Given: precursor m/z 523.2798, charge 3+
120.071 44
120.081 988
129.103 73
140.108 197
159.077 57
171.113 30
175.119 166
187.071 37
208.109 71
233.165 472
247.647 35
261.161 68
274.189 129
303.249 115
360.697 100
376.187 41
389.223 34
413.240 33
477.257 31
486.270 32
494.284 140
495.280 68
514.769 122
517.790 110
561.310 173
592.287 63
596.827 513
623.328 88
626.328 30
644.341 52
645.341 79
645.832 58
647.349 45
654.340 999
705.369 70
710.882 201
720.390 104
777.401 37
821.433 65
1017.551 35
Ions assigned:
175.119	y1+
494.284	y3+
247.647	y3++
517.790	y8++
561.310	y9++
596.827	y10++
654.340	y11++
710.882	y12++
261.161	b2+
376.187	b3+
477.257	y3-NH3+
592.287	y4-NH3+
705.369	y5-NH3+
1017.551	y8-NH3+
645.341	y11-H2O++
645.832	y11-NH3++
233.165	a2+
159.077	internal-AS
187.071	internal-DA
413.240	internal-K(prop)LD
120.081	imm F
Top candidate: FLDASGAK(prop)LDYRR (prob. 0.85)
Modified residues: propionylation on K8; Theoretical neutral mass: 1566.8154 Da; Matched intensity: 75%; Bond coverage: 7 of 12; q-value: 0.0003; From protein: eIF5-mimic protein 2 (BZW1, Q7L1Q6); Protein positions: 53-65; Species: Homo sapiens; Precursor neutral mass: 1566.818 Da

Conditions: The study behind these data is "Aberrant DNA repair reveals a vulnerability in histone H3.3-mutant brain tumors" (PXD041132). Material from Homo sapiens was analysed. Conditions of this sample: strain: U2OS; material: cells (histone gel bands from total extract). Proteins were cut into peptides with trypsin. Instrument: Q Exactive HF, HCD.